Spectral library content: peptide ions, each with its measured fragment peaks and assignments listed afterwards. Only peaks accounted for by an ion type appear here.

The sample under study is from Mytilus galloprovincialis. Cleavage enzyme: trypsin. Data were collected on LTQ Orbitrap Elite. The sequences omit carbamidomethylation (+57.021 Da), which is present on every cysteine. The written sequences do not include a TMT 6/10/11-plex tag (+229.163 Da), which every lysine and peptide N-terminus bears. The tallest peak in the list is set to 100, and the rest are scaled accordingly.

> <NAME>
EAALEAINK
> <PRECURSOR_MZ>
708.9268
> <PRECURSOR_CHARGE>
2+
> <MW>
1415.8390
m/e | Height | Annotation
---: | ---: | ---:
230.17 | 100 | cleaved tag
331.22 | 18 | a1
359.21 | 35 | b1
376.28 | 18 | y1
385.21 | 3 | internal-AALE
402.25 | 10 | a2
430.25 | 22 | b2
473.29 | 10 | a3
490.32 | 25 | y2
501.29 | 31 | b3
586.38 | 8 | y3-17
603.40 | 13 | y3
614.37 | 27 | b4
674.44 | 17 | y4
715.42 | 5 | a5
743.41 | 62 | b5
803.48 | 21 | y5
814.45 | 47 | b6
899.54 | 4 | y6-17
916.56 | 5 | y6
927.53 | 17 | b7
987.59 | 8 | y7
1041.58 | 7 | b8
1058.64 | 10 | y8
Estimated probability: 99%

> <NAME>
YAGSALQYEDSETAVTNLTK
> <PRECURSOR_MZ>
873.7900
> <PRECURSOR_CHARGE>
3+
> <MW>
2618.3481
m/e | Height | Annotation
---: | ---: | ---:
136.08 | 25 | Imm-Y
230.17 | 45 | cleaved tag
376.28 | 24 | y1
393.23 | 10 | b1
477.32 | 49 | y2
608.33 | 27 | b4
651.37 | 15 | a5
679.36 | 95 | b5
704.45 | 24 | y4
764.45 | 11 | a6
792.45 | 100 | b6
805.50 | 52 | y5
904.57 | 17 | y6
920.50 | 85 | b7
975.60 | 10 | y7
1083.56 | 22 | b8
1327.64 | 21 | b10
Estimated probability: 99%

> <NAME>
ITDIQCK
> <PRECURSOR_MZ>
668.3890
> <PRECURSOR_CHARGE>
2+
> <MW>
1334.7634
m/e | Height | Annotation
---: | ---: | ---:
230.17 | 100 | cleaved tag
315.26 | 29 | a1
330.16 | 3 | internal-TDI
343.25 | 18 | b1
376.28 | 13 | y1
444.30 | 9 | b2
536.31 | 24 | y2
559.33 | 68 | b3
644.42 | 4 | a4
647.34 | 4 | y3-17
664.36 | 23 | y3
672.41 | 17 | b4
772.47 | 5 | a5
777.45 | 30 | y4
800.47 | 18 | b5
932.50 | 4 | a6
960.49 | 3 | b6
993.52 | 41 | y6
1335.77 | 19 | precursor
Estimated probability: 99%

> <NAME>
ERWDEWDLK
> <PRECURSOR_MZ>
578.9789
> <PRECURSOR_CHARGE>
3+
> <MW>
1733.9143
m/e | Height | Annotation
---: | ---: | ---:
159.09 | 100 | Imm-W
230.17 | 57 | cleaved tag
359.21 | 24 | b1
376.28 | 62 | y1
489.36 | 52 | y2
604.39 | 64 | y3
684.36 | 19 | b3-17
790.47 | 28 | y4
799.39 | 55 | b4-17
919.50 | 25 | y5
928.43 | 52 | b5-17
945.46 | 17 | b5
1246.56 | 47 | b7
Estimated probability: 99%